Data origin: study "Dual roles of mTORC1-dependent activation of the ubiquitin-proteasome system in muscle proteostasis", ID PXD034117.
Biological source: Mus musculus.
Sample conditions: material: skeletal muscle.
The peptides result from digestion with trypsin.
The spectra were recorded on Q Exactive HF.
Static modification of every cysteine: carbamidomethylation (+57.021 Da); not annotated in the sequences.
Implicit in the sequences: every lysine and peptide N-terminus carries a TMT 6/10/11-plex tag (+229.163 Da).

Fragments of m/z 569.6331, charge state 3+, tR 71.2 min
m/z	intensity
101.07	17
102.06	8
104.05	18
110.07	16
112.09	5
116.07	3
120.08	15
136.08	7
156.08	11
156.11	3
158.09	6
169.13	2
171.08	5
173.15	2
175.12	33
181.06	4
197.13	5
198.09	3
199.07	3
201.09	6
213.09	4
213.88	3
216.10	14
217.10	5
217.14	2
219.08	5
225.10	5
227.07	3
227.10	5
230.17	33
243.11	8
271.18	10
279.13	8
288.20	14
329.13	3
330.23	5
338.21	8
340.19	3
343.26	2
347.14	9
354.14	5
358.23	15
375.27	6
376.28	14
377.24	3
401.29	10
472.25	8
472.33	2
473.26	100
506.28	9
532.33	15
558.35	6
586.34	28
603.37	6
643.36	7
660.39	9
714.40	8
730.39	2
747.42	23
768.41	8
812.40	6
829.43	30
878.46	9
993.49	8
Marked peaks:
175.12 → y1
288.20 → y2
401.29 → y3
532.33 → y4
660.39 → y5
747.42 → y6
878.46 → y7
993.49 → y8
358.23 → b1
473.26 → b2
586.34 → b3
714.40 → b4
829.43 → b5
158.09 → y1-NH3
271.18 → y2-NH3
643.36 → y5-NH3
730.39 → y6-NH3
812.40 → b5-NH3
330.23 → a1
558.35 → a3
198.09 → SQ-H2O internal
216.10 → SQ internal
219.08 → MS internal
329.13 → MSQ-H2O internal
347.14 → MSQ internal
101.07 → immonium Q
104.05 → immonium M
112.09 → immonium R-NH3
230.17 → tag ion
Peptide: QDLQDMSQMILR (0.99)
Molecular formula: C68[13C]4H124N19[15N]O23S2
Calculated monoisotopic mass: 1705.8694 Da
Precursor error: +4.7 ppm
Matched intensity: 68%
Bonds covered: 11 of 11
Protein match: Protein-arginine deiminase type-2 (Padi2, Q08642)
Protein positions: 184-195
Species: Mus musculus
Order taken from the database: none